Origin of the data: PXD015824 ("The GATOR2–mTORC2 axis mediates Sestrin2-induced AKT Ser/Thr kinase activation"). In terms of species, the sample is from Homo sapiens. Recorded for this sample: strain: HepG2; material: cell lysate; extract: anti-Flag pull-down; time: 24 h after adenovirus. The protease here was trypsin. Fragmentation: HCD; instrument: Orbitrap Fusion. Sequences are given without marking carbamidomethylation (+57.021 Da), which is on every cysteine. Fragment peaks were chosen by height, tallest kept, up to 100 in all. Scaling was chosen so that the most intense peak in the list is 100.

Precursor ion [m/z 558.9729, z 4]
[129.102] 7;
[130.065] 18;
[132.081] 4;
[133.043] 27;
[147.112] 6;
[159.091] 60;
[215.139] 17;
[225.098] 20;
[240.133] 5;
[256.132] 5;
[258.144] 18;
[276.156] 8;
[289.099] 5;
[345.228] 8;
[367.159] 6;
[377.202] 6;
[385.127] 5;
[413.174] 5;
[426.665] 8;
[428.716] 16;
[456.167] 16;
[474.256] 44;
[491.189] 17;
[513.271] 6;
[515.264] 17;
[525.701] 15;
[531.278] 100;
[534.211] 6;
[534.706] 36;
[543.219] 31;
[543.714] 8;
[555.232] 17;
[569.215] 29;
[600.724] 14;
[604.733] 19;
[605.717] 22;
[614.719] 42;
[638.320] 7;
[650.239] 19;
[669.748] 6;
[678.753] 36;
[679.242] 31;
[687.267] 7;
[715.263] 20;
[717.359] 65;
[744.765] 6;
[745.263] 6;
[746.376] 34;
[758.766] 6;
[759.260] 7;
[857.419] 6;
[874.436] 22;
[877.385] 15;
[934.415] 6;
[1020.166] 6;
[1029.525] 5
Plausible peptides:
1. HSCAVCHESCAGCWGPTEK, probability 0.99
PTMs: only the fixed ones | Elemental formula: C89H133N29O31S4 | Monoisotopic mass: 2231.8605 Da | Precursor error: +0.9 ppm | Taxon: Homo sapiens
Ions assigned:
- 531.278: y(5)
- 717.359: y(6)
- 159.091: imm(W)
- 474.256: y(4)
- 614.719: b(10) 2+
- 678.753: b(12) 2+
- 534.706: b(9) 2+
- 133.043: imm(C(cam))
- 605.717: b(10)-H2O 2+
- 715.263: b(6)
- 225.098: b(2)
- 650.239: b(11) 2+
- 258.144: y(2)-H2O
- 491.189: b(8) 2+
- 555.232: b(5)
- 456.167: b(4)
- 525.701: b(9)-H2O 2+
- 877.385: y(7)
- 426.665: b(7) 2+
- 276.156: y(2)
- 129.102: y(1)-H2O
- 687.267: a(6)
- 759.260: b(13) 2+ isotope
- 934.415: y(8)
- 513.271: y(5)-H2O
- 377.202: y(3)
- 758.766: b(13) 2+
- 147.112: y(1)
- 669.748: b(12)-H2O 2+
- 385.127: b(3)
- 256.132: internal-GPT
- 289.099: internal-CAG